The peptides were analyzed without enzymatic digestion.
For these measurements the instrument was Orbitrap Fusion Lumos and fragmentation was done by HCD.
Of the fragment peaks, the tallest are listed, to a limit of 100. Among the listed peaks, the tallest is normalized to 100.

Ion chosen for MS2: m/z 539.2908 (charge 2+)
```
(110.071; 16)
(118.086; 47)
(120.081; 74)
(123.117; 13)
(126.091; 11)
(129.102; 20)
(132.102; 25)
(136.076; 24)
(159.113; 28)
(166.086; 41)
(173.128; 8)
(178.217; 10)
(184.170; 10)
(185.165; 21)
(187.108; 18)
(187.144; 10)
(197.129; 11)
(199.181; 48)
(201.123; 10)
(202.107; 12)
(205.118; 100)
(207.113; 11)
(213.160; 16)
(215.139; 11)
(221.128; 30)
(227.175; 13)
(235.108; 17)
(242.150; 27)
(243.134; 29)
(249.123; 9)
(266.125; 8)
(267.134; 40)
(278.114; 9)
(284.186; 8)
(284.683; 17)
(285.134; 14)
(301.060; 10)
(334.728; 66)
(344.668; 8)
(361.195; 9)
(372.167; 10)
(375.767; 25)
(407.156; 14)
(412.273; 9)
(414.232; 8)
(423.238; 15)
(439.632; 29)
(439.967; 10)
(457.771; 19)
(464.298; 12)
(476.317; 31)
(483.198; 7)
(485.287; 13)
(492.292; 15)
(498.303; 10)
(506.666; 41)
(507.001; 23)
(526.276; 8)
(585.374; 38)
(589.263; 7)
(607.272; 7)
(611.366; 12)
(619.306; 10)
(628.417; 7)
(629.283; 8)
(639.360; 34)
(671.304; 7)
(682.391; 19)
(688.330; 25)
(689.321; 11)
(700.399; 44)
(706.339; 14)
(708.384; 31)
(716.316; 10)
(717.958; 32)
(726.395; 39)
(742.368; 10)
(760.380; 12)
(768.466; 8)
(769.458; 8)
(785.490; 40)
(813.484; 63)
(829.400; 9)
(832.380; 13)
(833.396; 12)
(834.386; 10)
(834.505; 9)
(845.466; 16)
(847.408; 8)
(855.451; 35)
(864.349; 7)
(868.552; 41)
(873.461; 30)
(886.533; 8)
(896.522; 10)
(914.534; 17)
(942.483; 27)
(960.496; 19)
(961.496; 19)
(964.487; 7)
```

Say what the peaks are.
y2 205.12
F immonium 120.08
a2 199.18
y1 118.09
b6 726.40
b7-H2O 855.45
b5 639.36
b6-H2O 708.38
b7 873.46
b8-H2O 942.48
b8+i 961.50
b8 960.50
y2-H2O 187.11
H immonium 110.07
a7 845.47
b4 492.29
b2 227.18
a4 464.30
y7-H2O 833.40
a5 611.37
y7-NH3 834.39
internal-HFS 372.17
internal-LQHF 526.28
y8 964.49

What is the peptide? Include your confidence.
LLQHFSFSV (confidence 99%)

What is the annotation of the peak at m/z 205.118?
The ion y2 accounts for m/z 205.118: the last 2 residues (SV), charge 1+.